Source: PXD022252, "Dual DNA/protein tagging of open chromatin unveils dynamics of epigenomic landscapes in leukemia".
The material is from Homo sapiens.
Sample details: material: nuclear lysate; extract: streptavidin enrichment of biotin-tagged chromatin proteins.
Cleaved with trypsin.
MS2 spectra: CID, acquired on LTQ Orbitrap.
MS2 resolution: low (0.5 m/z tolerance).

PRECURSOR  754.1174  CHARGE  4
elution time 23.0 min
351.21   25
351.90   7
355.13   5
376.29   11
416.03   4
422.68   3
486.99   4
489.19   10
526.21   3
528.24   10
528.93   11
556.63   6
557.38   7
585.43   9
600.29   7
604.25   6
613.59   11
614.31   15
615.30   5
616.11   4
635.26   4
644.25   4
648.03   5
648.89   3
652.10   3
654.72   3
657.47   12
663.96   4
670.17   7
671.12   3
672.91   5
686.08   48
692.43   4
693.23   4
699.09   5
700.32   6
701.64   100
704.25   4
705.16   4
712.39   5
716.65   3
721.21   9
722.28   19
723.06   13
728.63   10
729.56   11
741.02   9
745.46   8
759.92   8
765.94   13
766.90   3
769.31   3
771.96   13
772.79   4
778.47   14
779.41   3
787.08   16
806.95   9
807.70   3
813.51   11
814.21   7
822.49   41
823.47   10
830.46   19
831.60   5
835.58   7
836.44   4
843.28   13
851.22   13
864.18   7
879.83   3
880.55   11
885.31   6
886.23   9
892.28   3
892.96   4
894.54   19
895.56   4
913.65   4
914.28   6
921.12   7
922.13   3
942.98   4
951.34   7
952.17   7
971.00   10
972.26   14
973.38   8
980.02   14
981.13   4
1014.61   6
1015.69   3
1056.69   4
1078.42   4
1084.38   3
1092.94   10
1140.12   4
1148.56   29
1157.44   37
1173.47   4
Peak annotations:
y4++: 351.21
y1: 376.29
y2: 489.19
y8++: 528.24
y10++: 585.43
b3: 600.29
y3: 604.25
y12++: 657.47
y13++: 686.08
y4 or b13++: 701.64
y15-H2O++: 741.02
y16++: 778.47
b16++: 787.08
y17++: 806.95
b17-H2O++ or y5-NH3: 813.51
b17++: 822.49
y5: 830.46
y5 isotope: 831.60
b6: 843.28
b18++: 851.22
b19++: 894.54
b22-H2O++: 971.00
b7: 972.26
b7 isotope: 973.38
b22++: 980.02
b25++: 1092.94
b26++: 1157.44
b9: 1173.47
Best match: [+229.1629]-ELQDGAESNGGGGGGGAGSGGGPGAEPDLK[+229.1629], 0.99
Molecular formula: C117[13C]8H199N35[15N]2O49 | Monoisotopic mass: 3012.4426 Da | Source protein: AT-rich interactive domain-containing protein 1A (ARID1A, O14497) | Order taken from the database: E1-Q3, D4-A6, S8-N9, P23-A25